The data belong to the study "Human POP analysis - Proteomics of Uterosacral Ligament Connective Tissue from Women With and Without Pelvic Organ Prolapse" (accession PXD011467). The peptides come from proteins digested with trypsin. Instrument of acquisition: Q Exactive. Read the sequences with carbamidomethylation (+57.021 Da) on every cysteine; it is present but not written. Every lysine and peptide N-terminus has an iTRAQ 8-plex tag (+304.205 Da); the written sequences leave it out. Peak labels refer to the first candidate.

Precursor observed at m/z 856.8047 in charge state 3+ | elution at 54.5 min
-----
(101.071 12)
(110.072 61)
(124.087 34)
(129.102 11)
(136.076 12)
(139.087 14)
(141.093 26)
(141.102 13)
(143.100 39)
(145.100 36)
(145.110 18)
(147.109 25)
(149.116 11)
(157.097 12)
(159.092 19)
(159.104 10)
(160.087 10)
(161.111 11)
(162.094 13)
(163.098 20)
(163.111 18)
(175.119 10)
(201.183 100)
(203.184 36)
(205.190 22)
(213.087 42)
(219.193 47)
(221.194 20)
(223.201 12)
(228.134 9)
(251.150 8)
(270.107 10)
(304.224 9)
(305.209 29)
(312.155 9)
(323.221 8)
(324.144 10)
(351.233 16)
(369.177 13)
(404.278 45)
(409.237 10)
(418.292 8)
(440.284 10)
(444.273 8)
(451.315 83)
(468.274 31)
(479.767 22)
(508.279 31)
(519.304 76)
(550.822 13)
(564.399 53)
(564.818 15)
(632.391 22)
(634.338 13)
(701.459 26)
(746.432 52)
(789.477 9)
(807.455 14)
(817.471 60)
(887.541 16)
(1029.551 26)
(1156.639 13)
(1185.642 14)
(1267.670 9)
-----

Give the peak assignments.
451.315 -> y1, 564.399 -> y2, 701.459 -> y3, 351.233 -> y3^2, 887.541 -> y4, 444.273 -> y4^2, 1156.639 -> y7, 404.278 -> b1, 519.304 -> b2, 632.391 -> b3, 746.432 -> b4, 817.471 -> b5, 1029.551 -> b7, 1185.642 -> b9, 634.338 -> y8-17^2, 1267.670 -> b10-17, 789.477 -> a5, 129.102 -> int VG-28, 157.097 -> int VG, 213.087 -> int PD, 228.134 -> int IN, 251.150 -> int HL, 270.107 -> int GPD, 312.155 -> int PDV, 324.144 -> int WH, 369.177 -> int PDVG, 101.071 -> Q immonium, 110.072 -> H immonium, 159.092 -> W immonium

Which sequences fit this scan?
VDINAPDVGVQGPDWHLK
Certainty: firm

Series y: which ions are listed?
y1, y2, y3, y4 and y7.